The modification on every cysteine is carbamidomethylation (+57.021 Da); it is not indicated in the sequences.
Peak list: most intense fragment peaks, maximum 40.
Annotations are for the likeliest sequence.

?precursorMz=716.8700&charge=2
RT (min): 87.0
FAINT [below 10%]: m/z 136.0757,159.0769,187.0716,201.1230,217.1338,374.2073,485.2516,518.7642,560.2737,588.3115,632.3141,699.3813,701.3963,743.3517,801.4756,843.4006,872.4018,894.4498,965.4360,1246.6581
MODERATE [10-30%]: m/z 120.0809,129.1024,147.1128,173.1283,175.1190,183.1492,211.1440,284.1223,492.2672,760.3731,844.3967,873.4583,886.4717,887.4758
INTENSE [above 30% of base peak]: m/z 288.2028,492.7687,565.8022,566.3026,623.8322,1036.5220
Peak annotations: 147.11 = y1 +K; 485.25 = y4 +SNH; 632.31 = y5 +F; 760.37 = y6 +Q; 873.46 = y7 +I; 1036.52 = y8 +Y; 518.76 = y8^2; 1246.66 = y10 +PI; 623.83 = y10^2; 187.07 = b2 +GQ(deam); 284.12 = b3 +P; 560.27 = b5 +IY; 129.10 = y1-H2O; 743.35 = y6-NH3; 566.30 = y9-H2O^2; 159.08 = a2; 183.15 = PI-CO internal; 211.14 = PI internal; 374.21 = PIY internal; 120.08 = imm(F); 136.08 = imm(Y)
Shortlist: {"GQ(deam)PIYIQFSNHK": "confident, 99%"}
Chemical formula: C66H97N17O19 | Monoisotopic mass: 1431.7147 Da | Matched intensity: 58% | Bond coverage: 8 of 11 | Source protein: Polypyrimidine tract-binding protein 1 (PTBP1, P26599) | Protein positions: 123-134 | Species: Homo sapiens | Precursor neutral mass: 1431.725 Da | Residues whose order the peaks leave open: G1-Q2, S9-H11

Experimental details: Source organism: Homo sapiens. Recorded for this sample: material: glioblastoma cell line cells. For these spectra the fragmentation method was HCD.